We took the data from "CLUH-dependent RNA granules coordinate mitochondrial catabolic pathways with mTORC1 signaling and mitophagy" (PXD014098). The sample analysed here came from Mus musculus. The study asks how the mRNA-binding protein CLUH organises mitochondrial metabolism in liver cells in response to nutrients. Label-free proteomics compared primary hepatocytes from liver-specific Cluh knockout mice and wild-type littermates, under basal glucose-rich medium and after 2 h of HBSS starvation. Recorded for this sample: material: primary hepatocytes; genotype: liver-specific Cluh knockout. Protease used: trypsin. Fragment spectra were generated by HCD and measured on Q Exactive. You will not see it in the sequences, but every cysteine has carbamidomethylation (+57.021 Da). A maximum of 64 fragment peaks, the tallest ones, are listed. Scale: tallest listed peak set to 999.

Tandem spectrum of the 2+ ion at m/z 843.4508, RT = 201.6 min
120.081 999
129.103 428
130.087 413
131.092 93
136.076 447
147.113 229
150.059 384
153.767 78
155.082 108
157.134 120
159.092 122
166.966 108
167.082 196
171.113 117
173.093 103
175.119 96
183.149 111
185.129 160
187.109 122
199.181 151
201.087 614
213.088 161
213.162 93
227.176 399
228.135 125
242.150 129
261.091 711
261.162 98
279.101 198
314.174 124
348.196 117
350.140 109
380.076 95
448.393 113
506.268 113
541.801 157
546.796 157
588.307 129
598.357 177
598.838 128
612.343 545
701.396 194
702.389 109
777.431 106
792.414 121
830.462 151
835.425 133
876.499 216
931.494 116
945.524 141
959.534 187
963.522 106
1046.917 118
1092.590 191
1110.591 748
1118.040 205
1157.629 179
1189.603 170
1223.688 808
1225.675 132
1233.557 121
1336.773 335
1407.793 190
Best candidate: LLVEHQGVSFLLAEM
Chance of being right: 0.99
Molecular formula: C77H124N18O22S | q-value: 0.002 | Peptide ends: one end was not made by the enzyme | Residues the ladder does not order: V3-G7
Fragment ions: 120.081 -> F immonium; 150.059 -> y1; 157.134 -> int LA-CO; 173.093 -> int AE-CO; 185.129 -> int LA; 187.109 -> int VS; 199.181 -> a2; 201.087 -> int AE; 213.162 -> int LV; 227.176 -> b2; 261.091 -> y2-H2O; 261.162 -> int FL; 279.101 -> y2; 314.174 -> int LAE; 350.140 -> y3; 546.796 -> b10-H2O^2+; 612.343 -> b11^2+; 702.389 -> b6-H2O; 777.431 -> b7; 876.499 -> b8; 945.524 -> b9-H2O; 963.522 -> b9; 1092.590 -> b10-H2O; 1110.591 -> b10; 1223.688 -> b11; 1336.773 -> b12; 1407.793 -> b13